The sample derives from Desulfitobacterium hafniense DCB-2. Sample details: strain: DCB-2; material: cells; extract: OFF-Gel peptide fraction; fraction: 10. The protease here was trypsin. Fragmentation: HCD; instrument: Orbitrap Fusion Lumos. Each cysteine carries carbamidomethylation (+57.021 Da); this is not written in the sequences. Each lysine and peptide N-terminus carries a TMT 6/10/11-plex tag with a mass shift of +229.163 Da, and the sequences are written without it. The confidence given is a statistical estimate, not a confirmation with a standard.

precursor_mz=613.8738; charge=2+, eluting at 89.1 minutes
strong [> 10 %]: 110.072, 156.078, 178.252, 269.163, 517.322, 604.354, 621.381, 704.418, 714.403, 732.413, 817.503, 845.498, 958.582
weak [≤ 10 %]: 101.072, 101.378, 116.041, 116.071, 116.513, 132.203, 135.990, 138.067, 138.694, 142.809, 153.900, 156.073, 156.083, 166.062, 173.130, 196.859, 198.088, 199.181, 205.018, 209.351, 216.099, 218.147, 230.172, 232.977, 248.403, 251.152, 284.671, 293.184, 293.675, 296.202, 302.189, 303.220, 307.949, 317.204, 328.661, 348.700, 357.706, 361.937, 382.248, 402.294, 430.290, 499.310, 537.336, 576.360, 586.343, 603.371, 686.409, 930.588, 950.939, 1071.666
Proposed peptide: SLSSQLLLH
Confidence: 0.99
Modifications: only the fixed ones
Formula: C52[13C]4H96N13[15N]O16
Matched intensity: 83%
Backbone bonds with an ion: 8 of 8
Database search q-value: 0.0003
Measured neutral mass: 1225.733 Da
Specificity: one end was not made by the enzyme
Residues the ladder does not order: none
Explained peaks:
| m/z | ion |
|---|---|
| 732.413 | b5+ |
| 156.078 | y1+ |
| 845.498 | b6+ |
| 110.072 | immonium H |
| 958.582 | b7+ |
| 704.418 | a5+ |
| 604.354 | b4+ |
| 269.163 | y2+ |
| 517.322 | b3+ |
| 817.503 | a6+ |
| 714.403 | b5-H2O+ |
| 430.290 | b2+ |
| 317.204 | b1+ |
| 230.172 | intact tag |
| 586.343 | b4-H2O+ |
| 251.152 | y2-H2O+ |
| 930.588 | a7+ |
| 576.360 | a4+ |
| 402.294 | a2+ |
| 1071.666 | b8+ |
| 499.310 | b3-H2O+ |
| 382.248 | y3+ |
| 216.099 | internal SQ |
| 198.088 | internal SQ-H2O |
| 101.072 | immonium Q |
| 138.067 | y1-H2O+ |